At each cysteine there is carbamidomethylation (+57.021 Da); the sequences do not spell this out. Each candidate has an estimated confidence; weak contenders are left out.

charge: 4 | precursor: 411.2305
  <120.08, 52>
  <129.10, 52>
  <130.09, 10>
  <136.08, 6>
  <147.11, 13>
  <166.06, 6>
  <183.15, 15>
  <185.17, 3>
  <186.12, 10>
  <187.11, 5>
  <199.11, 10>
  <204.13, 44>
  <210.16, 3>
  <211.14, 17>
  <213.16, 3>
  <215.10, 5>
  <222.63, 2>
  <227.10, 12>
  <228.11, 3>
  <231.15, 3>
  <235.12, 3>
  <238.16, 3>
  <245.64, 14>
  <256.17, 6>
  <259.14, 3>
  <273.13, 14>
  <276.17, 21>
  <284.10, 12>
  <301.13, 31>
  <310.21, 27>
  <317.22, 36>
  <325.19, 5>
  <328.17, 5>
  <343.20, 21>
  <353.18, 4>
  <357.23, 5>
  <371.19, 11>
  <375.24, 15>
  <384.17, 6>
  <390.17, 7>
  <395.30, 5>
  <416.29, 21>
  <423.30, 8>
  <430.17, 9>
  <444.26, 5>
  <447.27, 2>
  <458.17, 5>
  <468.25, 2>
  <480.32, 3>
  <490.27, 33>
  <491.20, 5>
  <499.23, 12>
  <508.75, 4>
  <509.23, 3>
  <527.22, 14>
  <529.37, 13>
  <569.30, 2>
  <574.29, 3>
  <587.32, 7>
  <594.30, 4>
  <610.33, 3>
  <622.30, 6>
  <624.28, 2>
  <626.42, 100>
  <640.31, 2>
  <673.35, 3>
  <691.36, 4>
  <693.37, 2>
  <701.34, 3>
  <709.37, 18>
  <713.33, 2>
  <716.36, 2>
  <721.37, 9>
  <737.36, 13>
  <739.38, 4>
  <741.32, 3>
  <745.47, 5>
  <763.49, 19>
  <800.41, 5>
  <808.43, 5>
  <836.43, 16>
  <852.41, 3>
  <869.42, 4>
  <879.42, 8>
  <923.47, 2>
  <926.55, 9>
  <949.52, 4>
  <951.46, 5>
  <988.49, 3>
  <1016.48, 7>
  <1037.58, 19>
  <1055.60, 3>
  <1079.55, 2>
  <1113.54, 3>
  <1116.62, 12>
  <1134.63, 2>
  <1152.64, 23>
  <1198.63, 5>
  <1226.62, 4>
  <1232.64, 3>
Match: FKVDPEYHPLVIGK
Certainty: 99%
Competing matches: none in contention
PTMs: none | Molecular formula: C79H120N18O20 | Calculated mass: 1640.8926 Da | Mass error: +0.2 ppm | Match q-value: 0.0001 | Neutral mass: 1640.893 Da | Stretches of unproven order: F1-K2
Explained peaks:
ion	m/z
y1	147.11
y2	204.13
y3	317.22
y4	416.29
y5	529.37
y6	626.42
y7	763.49
y8	926.55
y9	1055.60
y10	1152.64
b2	276.17
b3	375.24
b4	490.27
b4²⁺	245.64
b5	587.32
b6	716.36
b7	879.42
b8	1016.48
b8²⁺	508.75
b9	1113.54
b10	1226.62
y1-H2O	129.10
y1-NH3	130.09
y2-H2O	186.12
y2-NH3	187.11
y9-H2O	1037.58
y10-H2O	1134.63
b2-NH3	259.14
b3-H2O	357.23
a8	988.49
a10	1198.63
internal-PL-CO	183.15
internal-LV-CO	185.17
internal-PE-CO	199.11
internal-PL	211.14
internal-LV	213.16
internal-VD	215.10
internal-PE	227.10
internal-HP	235.12
internal-YH-CO	273.13
internal-YH	301.13
internal-PLV	310.21
internal-KVD	343.20
internal-PEY	390.17
internal-PLVI	423.30
internal-EYH	430.17
internal-HPLV	447.27
internal-PLVIG	480.32
internal-PEYH	527.22
internal-PEYHP	624.28
internal-PEYHPL	737.36
immonium F	120.08
immonium Y	136.08

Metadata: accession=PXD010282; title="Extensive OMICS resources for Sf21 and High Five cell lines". The study covers Spodoptera frugiperda and Trichoplusia ni. The sample: strain: High Five; material: cells; extract: tryptic peptides, high pH reversed-phase prefractionated; method: MaxQuant Andromeda peak list, HCD FTMS. For digestion, trypsin was used. Peaks come from MaxQuant's processed lists, in which most multiply charged fragments are given as 1+.